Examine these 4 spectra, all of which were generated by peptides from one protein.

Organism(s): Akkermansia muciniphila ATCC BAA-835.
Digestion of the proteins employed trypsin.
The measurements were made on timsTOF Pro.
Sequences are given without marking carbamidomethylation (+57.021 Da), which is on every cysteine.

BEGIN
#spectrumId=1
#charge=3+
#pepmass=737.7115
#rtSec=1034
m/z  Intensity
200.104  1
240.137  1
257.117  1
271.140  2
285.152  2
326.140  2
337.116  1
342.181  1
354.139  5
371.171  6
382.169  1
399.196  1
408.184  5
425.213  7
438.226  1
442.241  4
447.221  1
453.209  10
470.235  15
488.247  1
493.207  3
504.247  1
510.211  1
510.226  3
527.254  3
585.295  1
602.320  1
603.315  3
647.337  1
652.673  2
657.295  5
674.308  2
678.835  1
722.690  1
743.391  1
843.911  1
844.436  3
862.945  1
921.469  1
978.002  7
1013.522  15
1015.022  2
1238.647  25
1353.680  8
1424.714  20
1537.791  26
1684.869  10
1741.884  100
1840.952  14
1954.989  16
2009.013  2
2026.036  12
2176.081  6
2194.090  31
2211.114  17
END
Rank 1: GQANVGFLADPSYTRPVYGAK
Probability correct: 99%
Other contenders: none
Fragment ions: int(QA) (200.104); int(NVG) (271.140); b4-NH3 (354.139); b4 (371.171); a5 (442.241); int(FLAD) (447.221); b5-NH3 (453.209); b5 (470.235); int(PVYGA) (488.247); b6-NH3 (510.226); b6 (527.254); b7-NH3 (657.295); y16-NH3 2+ (862.945); y18 2+ (978.002); y19 2+ (1013.522); y11 (1238.647); y12 (1353.680); y13 (1424.714); y14 (1537.791); y15 (1684.869); y16 (1741.884); y17 (1840.952); y18 (1954.989); y19-NH3 (2009.013); y19 (2026.036); precursor (2211.114)

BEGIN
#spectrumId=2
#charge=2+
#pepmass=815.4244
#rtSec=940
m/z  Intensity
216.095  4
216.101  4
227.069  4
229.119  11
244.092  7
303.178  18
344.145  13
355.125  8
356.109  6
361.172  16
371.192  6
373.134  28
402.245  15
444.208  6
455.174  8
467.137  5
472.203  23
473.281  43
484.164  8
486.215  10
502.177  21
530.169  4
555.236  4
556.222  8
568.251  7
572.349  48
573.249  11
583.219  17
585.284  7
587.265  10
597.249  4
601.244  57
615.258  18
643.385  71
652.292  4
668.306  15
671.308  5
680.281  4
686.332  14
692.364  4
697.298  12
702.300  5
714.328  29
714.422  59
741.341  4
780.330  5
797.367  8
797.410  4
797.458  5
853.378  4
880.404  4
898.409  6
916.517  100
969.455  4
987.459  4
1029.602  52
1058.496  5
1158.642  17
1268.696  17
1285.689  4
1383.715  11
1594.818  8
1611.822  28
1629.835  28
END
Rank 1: VEDQELTTAAVAVGAR
Probability correct: 99%
Other contenders: none
Fragment ions: int(DQ-CO) (216.095); b2 (229.119); int(DQ) (244.092); y3 (303.178); b3 (344.145); int(EDQ-H2O) (355.125); int(QEL) (371.192); int(EDQ) (373.134); y4 (402.245); a4 (444.208); b4-NH3 (455.174); b4 (472.203); y5 (473.281); int(DQEL) (486.215); int(EDQE) (502.177); y6 (572.349); a5 (573.249); b5 (601.244); y7 (643.385); a6 (686.332); y14-H2O 2+ (692.364); b6-NH3 (697.298); b6 (714.328); y8 (714.422); b7-H2O (797.367); y9-H2O (797.458); b8-H2O (898.409); y10 (916.517); b9-H2O (969.455); b9 (987.459); y11 (1029.602); b10 (1058.496); y12 (1158.642); y13-H2O (1268.696); y14-H2O (1383.715); precursor (1629.835)

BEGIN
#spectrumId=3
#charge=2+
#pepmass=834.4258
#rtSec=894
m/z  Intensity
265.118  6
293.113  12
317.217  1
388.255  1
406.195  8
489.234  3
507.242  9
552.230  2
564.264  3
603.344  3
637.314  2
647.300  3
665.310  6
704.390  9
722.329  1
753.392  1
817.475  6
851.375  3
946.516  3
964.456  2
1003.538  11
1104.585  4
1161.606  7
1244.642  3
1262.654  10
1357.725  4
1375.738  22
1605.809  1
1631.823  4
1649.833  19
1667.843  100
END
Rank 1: YELTGTGEITNTAVAK
Probability correct: 99%
Other contenders: none
Fragment ions: a2 (265.118); b2 (293.113); y3 (317.217); y4 (388.255); b3 (406.195); b4-H2O (489.234); b4 (507.242); b5 (564.264); y6 (603.344); a6 (637.314); b6-H2O (647.300); b6 (665.310); y7 (704.390); b7 (722.329); y8 (817.475); b8 (851.375); y9 (946.516); b9 (964.456); y10 (1003.538); y11 (1104.585); y12 (1161.606); y13-H2O (1244.642); y13 (1262.654); y14-H2O (1357.725); y14 (1375.738); precursor (1667.843)

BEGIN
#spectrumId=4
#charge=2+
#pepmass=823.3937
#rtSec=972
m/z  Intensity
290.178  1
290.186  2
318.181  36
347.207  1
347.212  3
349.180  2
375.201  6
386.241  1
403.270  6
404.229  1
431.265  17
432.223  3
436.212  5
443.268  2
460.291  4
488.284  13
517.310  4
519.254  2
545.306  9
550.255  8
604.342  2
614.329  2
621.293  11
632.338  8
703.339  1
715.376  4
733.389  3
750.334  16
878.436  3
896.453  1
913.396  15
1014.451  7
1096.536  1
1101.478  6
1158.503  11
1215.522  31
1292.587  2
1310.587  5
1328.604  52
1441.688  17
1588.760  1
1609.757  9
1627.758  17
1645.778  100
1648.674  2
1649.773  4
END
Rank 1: GFIIGGSTYEANSSSR
Probability correct: 99%
Other contenders: none
Fragment ions: a3 (290.186); b3 (318.181); y3 (349.180); a4 (403.270); b4 (431.265); y4 (436.212); a5 (460.291); b5 (488.284); a6 (517.310); b6 (545.306); y5 (550.255); a7 (604.342); b7-H2O (614.329); y6 (621.293); b7 (632.338); b8-H2O (715.376); b8 (733.389); y7 (750.334); b9-H2O (878.436); b9 (896.453); y8 (913.396); y9 (1014.451); b11 (1096.536); y10 (1101.478); y11 (1158.503); y12 (1215.522); y13-H2O (1310.587); y13 (1328.604); y14 (1441.688); y15 (1588.760); precursor (1645.778)

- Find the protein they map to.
  Outer membrane autotransporter barrel domain protein (Amuc_1537, B2ULH1).